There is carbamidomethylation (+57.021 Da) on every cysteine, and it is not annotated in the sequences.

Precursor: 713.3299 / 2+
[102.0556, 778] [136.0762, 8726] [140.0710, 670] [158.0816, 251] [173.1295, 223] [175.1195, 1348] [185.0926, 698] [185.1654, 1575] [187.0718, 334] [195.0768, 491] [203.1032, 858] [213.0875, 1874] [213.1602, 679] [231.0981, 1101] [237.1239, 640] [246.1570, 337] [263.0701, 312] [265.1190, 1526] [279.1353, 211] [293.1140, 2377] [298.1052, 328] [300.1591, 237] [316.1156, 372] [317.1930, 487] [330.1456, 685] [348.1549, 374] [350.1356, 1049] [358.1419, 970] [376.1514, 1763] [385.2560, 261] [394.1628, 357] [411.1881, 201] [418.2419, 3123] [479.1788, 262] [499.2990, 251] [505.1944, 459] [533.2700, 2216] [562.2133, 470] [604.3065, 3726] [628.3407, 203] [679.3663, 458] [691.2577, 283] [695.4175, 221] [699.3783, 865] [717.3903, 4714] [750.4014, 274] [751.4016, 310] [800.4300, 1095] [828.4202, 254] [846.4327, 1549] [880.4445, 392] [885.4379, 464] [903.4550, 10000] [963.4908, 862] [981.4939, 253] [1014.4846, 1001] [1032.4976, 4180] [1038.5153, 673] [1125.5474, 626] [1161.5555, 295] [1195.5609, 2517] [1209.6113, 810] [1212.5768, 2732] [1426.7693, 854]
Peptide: ETYEGELADTAAR
Chance of being right: 0.99
PTMs: none
Molecular formula: C59H92N16O25
Error: +2.3 ppm
Intensity explained: 77%
Cleavages seen: 11 of 12
Organism: Streptomyces rimosus
Precursor neutral mass: 1424.645 Da
Stretches of unproven order: E1-T2
Annotation: 903.46 is y9, 136.08 is immonium Y, 717.39 is y7, 1032.50 is y10, 604.31 is y6, 418.24 is y4, 1195.56 is y11, 293.11 is internal YE, 533.27 is y5, 213.09 is b2-18, 376.15 is b3-18, 846.43 is y8, 265.12 is internal TY, 175.12 is y1, 231.10 is b2, 350.14 is internal YEG, 1014.48 is y10-18, 699.38 is y7-18, 203.10 is a2, 102.06 is a1, 237.12 is internal TY-28, 317.19 is y3, 562.21 is b5-18, 885.44 is y9-18, 505.19 is b4-18, 316.12 is internal EGE, 394.16 is b3, 246.16 is y2, 187.07 is internal EG, 298.11 is internal EGE-18, 691.26 is b6-18, 479.18 is internal YEGE, 828.42 is y8-18

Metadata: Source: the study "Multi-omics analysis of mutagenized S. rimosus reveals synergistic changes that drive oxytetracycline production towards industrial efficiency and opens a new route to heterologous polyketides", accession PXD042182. This sample is of Streptomyces rimosus subsp. rimosus origin. Conditions of this sample: material: cells. Digestion protease: trypsin. Measured on Q Exactive HF. Fragment peaks have been charge-reduced to 1+ wherever their charge could be determined.